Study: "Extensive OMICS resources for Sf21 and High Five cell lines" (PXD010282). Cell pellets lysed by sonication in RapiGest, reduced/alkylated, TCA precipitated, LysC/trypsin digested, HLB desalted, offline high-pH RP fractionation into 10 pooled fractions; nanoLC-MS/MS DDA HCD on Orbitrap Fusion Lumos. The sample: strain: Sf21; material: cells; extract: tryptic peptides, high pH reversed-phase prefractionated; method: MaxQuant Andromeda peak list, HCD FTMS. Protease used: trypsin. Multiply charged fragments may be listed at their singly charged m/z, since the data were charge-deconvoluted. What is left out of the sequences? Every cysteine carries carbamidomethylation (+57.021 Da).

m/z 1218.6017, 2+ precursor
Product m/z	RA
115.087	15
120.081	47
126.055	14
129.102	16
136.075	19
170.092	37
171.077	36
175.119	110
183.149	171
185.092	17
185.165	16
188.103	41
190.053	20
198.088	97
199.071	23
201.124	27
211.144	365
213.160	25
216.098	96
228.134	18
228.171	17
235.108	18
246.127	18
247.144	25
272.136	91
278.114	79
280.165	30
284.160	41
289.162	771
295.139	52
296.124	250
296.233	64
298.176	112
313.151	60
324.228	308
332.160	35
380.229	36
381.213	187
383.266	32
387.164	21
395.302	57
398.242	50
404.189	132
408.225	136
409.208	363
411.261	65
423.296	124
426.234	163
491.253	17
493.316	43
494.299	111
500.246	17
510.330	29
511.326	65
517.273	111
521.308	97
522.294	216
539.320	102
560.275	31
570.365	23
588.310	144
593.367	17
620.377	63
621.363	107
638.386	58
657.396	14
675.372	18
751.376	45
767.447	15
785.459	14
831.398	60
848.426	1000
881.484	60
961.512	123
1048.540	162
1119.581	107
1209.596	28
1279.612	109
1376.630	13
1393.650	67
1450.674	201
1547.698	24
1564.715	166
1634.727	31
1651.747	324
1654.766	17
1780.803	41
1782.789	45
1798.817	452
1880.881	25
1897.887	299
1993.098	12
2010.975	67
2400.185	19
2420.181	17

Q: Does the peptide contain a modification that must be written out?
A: None to report.

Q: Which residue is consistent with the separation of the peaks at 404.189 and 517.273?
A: It works out to 113.084, which fits leucine or isoleucine (L/I) (residue mass 113.084).

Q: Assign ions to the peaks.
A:
175.119: y1
289.162: y2
404.189: y3
517.273: y4
588.310: y5
751.376: y6
848.426: y7
961.512: y8
1048.540: y9
1119.581: y10
1279.612: y11
1393.650: y12
1450.674: y13
1564.715: y14
1651.747: y15
1798.817: y16
1897.887: y17
2010.975: y18
216.098: b2
313.151: b3
426.234: b4
539.320: b5
638.386: b6
785.459: b7
272.136: y2-17
387.164: y3-17
500.246: y4-17
831.398: y7-17
1376.630: y12-17
1547.698: y14-17
1634.727: y15-17
1780.803: y16-18
198.088: b2-18
199.071: b2-17
295.139: b3-18
296.124: b3-17
408.225: b4-18
409.208: b4-17
521.308: b5-18
522.294: b5-17
620.377: b6-18
621.363: b6-17
767.447: b7-18
188.103: a2
398.242: a4
511.326: a5
1209.596: precursor-18^2
183.149: PL-28 internal
185.092: SP internal
185.165: IV-28 internal
201.124: SL internal
211.144: PL internal
213.160: IV internal
235.108: FS internal
247.144: VF internal
280.165: SPL-18 internal
298.176: SPL internal
324.228: PLI internal
332.160: PYA internal
411.261: SPLI internal
423.296: PLIV internal
560.275: PYALD internal
570.365: PLIVF internal
657.396: PLIVFS internal
120.081: Imm-F
136.075: Imm-Y

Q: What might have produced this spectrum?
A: {"QSPLIVFSNGNCASLPYALDNR": "confident"}

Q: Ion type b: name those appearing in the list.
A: b2, b3, b4, b5, b6 and b7.

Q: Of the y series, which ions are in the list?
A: y1, y2, y3, y4, y5, y6, y7, y8, y9, y10, y11, y12, y13, y14, y15, y16, y17 and y18.

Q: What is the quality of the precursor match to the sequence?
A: Referenced to the computed m/z of 1218.6024, the error is -0.6 ppm.